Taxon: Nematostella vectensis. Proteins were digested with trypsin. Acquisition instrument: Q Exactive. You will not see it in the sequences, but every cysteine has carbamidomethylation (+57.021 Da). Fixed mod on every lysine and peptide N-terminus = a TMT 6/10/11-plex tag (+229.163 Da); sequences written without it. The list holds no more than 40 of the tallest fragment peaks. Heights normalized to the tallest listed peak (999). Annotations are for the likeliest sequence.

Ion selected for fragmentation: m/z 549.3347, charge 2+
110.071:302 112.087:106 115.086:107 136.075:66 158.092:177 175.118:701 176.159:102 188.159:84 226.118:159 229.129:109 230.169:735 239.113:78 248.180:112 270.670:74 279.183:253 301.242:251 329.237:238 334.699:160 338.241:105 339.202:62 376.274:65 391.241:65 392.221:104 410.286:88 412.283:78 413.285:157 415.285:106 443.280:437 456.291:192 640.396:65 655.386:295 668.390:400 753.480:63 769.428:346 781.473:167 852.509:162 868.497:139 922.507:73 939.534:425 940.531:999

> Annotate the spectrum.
{"y1+ +R": 175.118, "y6+": 655.386, "y7+ +N": 769.428, "b1+ +V": 329.237, "b2+ +N": 443.280, "b4+ +PQ": 668.390, "b5+ +I": 781.473, "b6+ +A": 852.509, "y1-NH3+": 158.092, "y2-NH3+": 229.129, "a1+": 301.242, "a2+": 415.285, "a4+": 640.396, "a5+": 753.480, "internal PQ": 226.118, "internal PQI": 339.202, "Imm-R-NH3": 112.087, "tag ion": 230.169}

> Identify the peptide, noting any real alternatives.
1) VNPQIAAR | confident, 99%